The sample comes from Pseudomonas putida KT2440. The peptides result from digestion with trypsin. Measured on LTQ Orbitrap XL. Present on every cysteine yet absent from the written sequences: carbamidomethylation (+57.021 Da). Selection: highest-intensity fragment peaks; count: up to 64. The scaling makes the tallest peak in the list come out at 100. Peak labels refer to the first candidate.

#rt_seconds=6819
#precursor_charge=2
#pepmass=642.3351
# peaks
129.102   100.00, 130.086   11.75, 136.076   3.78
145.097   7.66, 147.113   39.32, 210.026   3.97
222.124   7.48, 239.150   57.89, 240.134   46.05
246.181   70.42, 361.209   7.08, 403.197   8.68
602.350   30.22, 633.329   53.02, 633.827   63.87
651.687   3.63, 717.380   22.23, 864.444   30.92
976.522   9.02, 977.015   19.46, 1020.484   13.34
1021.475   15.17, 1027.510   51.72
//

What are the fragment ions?
147.113 y(1) +K | 246.181 y(2) +V | 361.209 y(3) +D | 602.350 y(6) +GAL | 717.380 y(7) +D | 864.444 y(8) +F | 1027.510 y(9) +Y | 129.102 y(1)-H2O | 130.086 y(1)-NH3 | 239.150 b(2)-H2O | 240.134 b(2)-NH3 | 403.197 b(3)-NH3 | 1020.484 b(9)-H2O | 633.329 precursor-H2O++ | 633.827 precursor-NH3++ | 136.076 immonium Y

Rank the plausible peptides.
QKYFDGALDVK (confidence 99%)